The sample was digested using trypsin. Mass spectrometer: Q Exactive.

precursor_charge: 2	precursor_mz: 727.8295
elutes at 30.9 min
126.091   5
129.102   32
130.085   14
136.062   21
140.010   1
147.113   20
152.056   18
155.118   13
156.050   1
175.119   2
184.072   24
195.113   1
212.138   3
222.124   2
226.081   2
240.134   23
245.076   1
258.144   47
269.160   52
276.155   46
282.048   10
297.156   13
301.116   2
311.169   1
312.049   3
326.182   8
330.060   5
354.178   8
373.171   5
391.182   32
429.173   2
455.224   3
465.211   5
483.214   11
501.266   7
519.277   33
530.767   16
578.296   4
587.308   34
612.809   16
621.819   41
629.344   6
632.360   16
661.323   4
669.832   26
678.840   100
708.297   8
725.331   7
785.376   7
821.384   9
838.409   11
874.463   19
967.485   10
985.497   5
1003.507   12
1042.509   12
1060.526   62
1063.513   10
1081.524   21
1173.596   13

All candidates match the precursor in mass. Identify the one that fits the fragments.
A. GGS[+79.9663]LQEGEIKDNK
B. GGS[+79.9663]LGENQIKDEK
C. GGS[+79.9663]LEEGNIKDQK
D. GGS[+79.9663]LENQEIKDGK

Answer: B (GGS[+79.9663]LGENQIKDEK). Number of matched b and y ions: 6 for A, 11 for B, 6 for C and 6 for D.

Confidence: 0.99
Fragment matches: 129.102 y1-H2O, 130.085 y1-NH3, 147.113 y1, 184.072 b3-H3PO4, 245.076 int. DE, 258.144 y2-H2O, 276.155 y2, 282.048 b3, 297.156 b4-H3PO4, 301.116 int. GEN, 354.178 b5-H3PO4, 373.171 y3-H2O, 391.182 y3, 429.173 int. GENQ, 483.214 b6-H3PO4, 501.266 y4-H2O, 519.277 y4, 530.767 y9++, 587.308 y10++, 621.819 y11-H3PO4++, 632.360 y5, 678.840 precursor-H3PO4++, 838.409 b9-H3PO4, 874.463 y7, 985.497 y8-H2O, 1003.507 y8, 1042.509 y9-H2O, 1060.526 y9, 1081.524 b11-H3PO4